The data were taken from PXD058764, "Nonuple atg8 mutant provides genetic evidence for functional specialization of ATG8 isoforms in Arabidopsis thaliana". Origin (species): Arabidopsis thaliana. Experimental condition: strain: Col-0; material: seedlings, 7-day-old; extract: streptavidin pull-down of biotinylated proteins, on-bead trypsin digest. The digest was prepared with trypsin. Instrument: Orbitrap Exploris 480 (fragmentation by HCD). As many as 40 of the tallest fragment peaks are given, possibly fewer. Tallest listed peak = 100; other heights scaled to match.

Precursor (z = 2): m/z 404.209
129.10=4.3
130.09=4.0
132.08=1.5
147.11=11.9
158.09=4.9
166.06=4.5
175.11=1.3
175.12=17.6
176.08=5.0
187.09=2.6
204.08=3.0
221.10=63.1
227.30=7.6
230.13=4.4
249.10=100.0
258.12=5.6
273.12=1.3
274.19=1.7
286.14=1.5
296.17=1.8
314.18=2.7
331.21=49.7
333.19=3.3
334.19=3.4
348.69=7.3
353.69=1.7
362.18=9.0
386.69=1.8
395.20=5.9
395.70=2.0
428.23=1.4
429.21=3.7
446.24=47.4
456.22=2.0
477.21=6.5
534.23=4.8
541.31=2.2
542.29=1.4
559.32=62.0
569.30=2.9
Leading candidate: [Glu->pyro-Glu]-EHLDGVR (fairly confident, 90%)
Mods: cyclisation to pyroglutamate on the N-terminus
Molecular formula: C34H54N12O11
Monoisotopic mass: 806.4035 Da
Intensity explained: 85%
Bond coverage: 6 of 6
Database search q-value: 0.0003
Measured neutral mass: 806.403 Da
Annotated peaks:
129.10=4.3 (unknown)
130.09=4.0 (unknown)
132.08=1.5 (unknown)
147.11=11.9 (unknown)
158.09=4.9 (y1-NH3)
166.06=4.5 (unknown)
175.11=1.3 (unknown)
175.12=17.6 (y1)
176.08=5.0 (unknown)
187.09=2.6 (unknown)
204.08=3.0 (unknown)
221.10=63.1 (a2)
227.30=7.6 (unknown)
230.13=4.4 (unknown)
249.10=100.0 (b2)
258.12=5.6 (unknown)
273.12=1.3 (unknown)
274.19=1.7 (y2)
286.14=1.5 (internal LDG)
296.17=1.8 (unknown)
314.18=2.7 (y3-NH3)
331.21=49.7 (y3)
333.19=3.3 (unknown)
334.19=3.4 (a3)
348.69=7.3 (y6++)
353.69=1.7 (unknown)
362.18=9.0 (b3)
386.69=1.8 (unknown)
395.20=5.9 (precursor-H2O++)
395.70=2.0 (precursor-NH3++)
428.23=1.4 (y4-H2O)
429.21=3.7 (y4-NH3)
446.24=47.4 (y4)
456.22=2.0 (unknown)
477.21=6.5 (b4)
534.23=4.8 (b5)
541.31=2.2 (y5-H2O)
542.29=1.4 (y5-NH3)
559.32=62.0 (y5)
569.30=2.9 (unknown)